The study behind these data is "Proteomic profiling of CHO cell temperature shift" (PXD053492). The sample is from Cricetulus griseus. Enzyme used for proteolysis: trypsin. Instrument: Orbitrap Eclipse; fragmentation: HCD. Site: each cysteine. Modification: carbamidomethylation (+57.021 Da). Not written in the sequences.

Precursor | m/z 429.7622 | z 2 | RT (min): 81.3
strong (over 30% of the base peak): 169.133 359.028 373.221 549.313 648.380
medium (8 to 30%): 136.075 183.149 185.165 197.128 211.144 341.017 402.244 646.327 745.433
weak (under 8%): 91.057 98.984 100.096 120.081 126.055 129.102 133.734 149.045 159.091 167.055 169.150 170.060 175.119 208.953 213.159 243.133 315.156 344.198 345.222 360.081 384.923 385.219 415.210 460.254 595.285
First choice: LPVFGLGR [99%]
PTMs: none; Mass error: -2.9 ppm; Source protein: 28S ribosomal protein S34, mitochondrial (Mrps34, G3HBN7); Position in protein: 71-78; Neutral mass: 857.510 Da; Order taken from the database: L6-G7
Assignments: {"549.313": "y5", "373.221": "y7++", "648.380": "y6", "169.133": "int. PV-CO", "402.244": "y4", "745.433": "y7", "197.128": "int. PV", "211.144": "b2", "183.149": "a2", "345.222": "y3", "175.119": "y1", "120.081": "Imm-F", "344.198": "int. PVF", "385.219": "y4-NH3"}